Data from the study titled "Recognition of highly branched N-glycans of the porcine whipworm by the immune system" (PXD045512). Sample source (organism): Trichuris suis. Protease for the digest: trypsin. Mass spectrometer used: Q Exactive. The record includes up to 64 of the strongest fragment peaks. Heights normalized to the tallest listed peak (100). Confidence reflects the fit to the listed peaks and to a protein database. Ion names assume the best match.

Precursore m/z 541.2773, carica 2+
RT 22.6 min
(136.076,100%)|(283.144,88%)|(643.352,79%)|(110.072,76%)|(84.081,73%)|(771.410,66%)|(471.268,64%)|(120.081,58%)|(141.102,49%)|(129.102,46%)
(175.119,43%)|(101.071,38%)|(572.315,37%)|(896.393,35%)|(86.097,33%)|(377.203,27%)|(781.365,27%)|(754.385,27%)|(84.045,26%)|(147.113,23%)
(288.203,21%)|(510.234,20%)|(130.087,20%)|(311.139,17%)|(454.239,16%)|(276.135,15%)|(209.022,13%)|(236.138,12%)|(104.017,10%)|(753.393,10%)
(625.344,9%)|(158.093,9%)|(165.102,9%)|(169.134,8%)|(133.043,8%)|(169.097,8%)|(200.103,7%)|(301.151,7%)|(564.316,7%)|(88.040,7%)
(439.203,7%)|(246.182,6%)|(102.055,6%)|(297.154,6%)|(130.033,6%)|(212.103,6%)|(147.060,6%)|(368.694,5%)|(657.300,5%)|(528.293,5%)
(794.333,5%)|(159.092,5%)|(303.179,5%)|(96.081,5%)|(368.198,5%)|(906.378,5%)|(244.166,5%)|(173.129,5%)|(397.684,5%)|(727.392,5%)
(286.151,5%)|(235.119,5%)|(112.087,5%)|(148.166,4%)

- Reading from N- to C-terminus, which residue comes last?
  That is arginine (R).

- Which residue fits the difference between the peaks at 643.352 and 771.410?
  Observed 128.058, residue mass 128.059, matched to glutamine (Q).

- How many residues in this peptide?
  9 residues.

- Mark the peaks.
  imm. Y = 136.076, a2 = 283.144, y6 = 643.352, y7 = 771.410, y4 = 471.268, imm. F = 120.081, int PA-CO = 141.102, y1 = 175.119, imm. Q = 101.071, y5 = 572.315, y7-H2O²⁺ = 377.203, y7-NH3 = 754.385, imm. Q-NH3 = 84.045, b4 = 510.234, b2 = 311.139, y4-NH3 = 454.239, int FQ = 276.135, y4²⁺ = 236.138, y7-H2O = 753.393, y6-H2O = 625.344, y1-NH3 = 158.093, int PA = 169.097, int QA = 200.103, int QAT = 301.151, int PAQ = 297.154, y2 = 303.179, y2-NH3 = 286.151, imm. R-NH3 = 112.087

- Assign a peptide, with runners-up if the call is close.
  YFQATPAQR [firm, 99%]